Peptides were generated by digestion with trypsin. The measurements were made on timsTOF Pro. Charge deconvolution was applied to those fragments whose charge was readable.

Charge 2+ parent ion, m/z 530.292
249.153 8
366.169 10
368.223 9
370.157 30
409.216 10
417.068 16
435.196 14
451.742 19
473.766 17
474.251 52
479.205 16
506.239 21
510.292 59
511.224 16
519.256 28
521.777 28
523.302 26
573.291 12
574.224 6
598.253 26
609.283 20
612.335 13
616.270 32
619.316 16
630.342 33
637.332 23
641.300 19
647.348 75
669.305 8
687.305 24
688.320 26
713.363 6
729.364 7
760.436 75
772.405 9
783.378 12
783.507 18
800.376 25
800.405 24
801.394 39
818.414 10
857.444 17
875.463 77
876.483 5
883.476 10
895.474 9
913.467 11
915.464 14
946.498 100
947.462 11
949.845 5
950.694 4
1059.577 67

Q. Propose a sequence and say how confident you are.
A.
* LADLHSYLK | 99%

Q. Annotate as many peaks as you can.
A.
946.498 → y8
875.463 → y7
647.348 → y5
760.436 → y6
1059.577 → precursor
510.292 → y4
521.777 → precursor-NH3++
637.332 → b6
857.444 → y7-H2O
619.316 → b6-H2O
895.474 → b8-H2O

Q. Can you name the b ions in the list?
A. b6.

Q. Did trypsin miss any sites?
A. None present.

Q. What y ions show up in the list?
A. y4, y5, y6, y7 and y8.

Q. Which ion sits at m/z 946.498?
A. m/z 946.498 is due to y8, that is, the last 8 residues (ADLHSYLK), charge 1+.